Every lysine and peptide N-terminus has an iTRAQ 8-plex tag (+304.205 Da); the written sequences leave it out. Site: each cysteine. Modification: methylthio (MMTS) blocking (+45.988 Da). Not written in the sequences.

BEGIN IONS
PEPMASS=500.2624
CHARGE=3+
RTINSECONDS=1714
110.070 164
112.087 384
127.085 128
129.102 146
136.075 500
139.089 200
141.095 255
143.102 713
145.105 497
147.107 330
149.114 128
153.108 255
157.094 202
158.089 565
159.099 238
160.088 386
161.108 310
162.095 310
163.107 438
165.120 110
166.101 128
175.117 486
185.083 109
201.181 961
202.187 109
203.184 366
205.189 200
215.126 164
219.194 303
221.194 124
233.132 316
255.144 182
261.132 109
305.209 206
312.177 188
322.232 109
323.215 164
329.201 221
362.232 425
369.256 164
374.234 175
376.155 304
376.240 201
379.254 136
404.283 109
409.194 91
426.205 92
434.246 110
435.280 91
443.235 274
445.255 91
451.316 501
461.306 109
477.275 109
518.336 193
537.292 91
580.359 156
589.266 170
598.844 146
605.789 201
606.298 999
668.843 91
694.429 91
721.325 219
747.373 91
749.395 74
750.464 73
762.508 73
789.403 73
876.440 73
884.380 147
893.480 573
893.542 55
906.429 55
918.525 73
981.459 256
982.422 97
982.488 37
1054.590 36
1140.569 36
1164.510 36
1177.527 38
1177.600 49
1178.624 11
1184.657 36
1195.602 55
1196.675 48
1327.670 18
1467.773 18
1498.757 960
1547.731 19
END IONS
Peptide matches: {"GRPYDYNGPR": "99%"}
Molecular formula: C59[13C]7H99N20[15N]O19; Protein match: Protein disulfide-isomerase A4 (PDIA4, P13667); Residues: 261-270; Measured neutral mass: 1497.765 Da
Labelled peaks:
mz,ion
606.298,y5
1498.757,precursor
893.480,b5
158.089,y1-NH3
136.075,Y immonium
175.117,y1
362.232,b1
112.087,R-NH3 immonium
443.235,y4
981.459,y8
721.325,y6
305.209,tag ion
605.789,b8-NH3++
518.336,b2
255.144,y2-NH3
589.266,y5-NH3
884.380,y7
426.205,y4-NH3
876.440,b5-NH3

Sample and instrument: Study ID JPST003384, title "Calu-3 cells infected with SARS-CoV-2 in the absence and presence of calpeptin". Sample species: Homo sapiens. Experimental condition: strain: Calu-3; material: cells. For digestion, trypsin was used. Spectra were acquired on TripleTOF 5600.